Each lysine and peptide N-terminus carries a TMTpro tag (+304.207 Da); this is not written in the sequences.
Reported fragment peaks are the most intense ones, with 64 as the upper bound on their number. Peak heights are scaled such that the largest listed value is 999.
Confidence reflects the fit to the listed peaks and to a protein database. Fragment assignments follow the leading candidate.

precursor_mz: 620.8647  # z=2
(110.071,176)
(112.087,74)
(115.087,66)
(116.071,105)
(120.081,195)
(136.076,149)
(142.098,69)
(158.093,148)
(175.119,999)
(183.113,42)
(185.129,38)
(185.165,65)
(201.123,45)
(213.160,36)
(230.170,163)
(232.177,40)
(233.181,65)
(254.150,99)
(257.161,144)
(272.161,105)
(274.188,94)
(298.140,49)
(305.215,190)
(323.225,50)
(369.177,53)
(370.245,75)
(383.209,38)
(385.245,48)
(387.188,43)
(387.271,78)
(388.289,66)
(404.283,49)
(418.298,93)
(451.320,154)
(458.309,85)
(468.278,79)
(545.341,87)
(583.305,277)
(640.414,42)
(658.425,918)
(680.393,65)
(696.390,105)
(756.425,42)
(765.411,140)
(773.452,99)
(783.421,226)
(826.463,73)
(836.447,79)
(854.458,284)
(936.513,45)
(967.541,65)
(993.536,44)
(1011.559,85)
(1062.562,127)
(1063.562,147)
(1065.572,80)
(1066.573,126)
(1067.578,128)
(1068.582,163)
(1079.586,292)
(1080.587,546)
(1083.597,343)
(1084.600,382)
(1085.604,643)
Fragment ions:
* 175.12 = y1
* 274.19 = y2
* 387.27 = y3
* 458.31 = y4
* 545.34 = y5
* 658.43 = y6
* 773.45 = y7
* 468.28 = b1
* 583.31 = b2
* 696.39 = b3
* 783.42 = b4
* 854.46 = b5
* 967.54 = b6
* 158.09 = y1-17
* 257.16 = y2-17
* 370.25 = y3-17
* 640.41 = y6-18
* 756.43 = y7-17
* 765.41 = b4-18
* 836.45 = b5-18
* 826.46 = a5
* 183.11 = internal LS-18
* 185.13 = internal AL
* 185.17 = internal LV-28
* 201.12 = internal LS
* 213.16 = internal LV
* 254.15 = internal LSA-18
* 272.16 = internal LSA
* 385.25 = internal LSAL
* 387.19 = internal DLSA
* 112.09 = immonium R-17
* 136.08 = immonium Y
* 305.22 = tag ion
Likeliest peptide: YDLSALVR (secure)
Precursor error: +0.1 ppm
Matched intensity: 52%
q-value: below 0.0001
Observed mass: 1239.715 Da

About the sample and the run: The sample analysed here came from Homo sapiens. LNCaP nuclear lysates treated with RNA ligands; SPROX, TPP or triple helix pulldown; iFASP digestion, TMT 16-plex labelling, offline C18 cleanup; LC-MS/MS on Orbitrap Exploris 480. Recorded for this sample: strain: LNCaP; material: nuclear lysate. Proteolysis was carried out with trypsin. The fragmentation method was HCD, and the measurements were made on Orbitrap Exploris 480.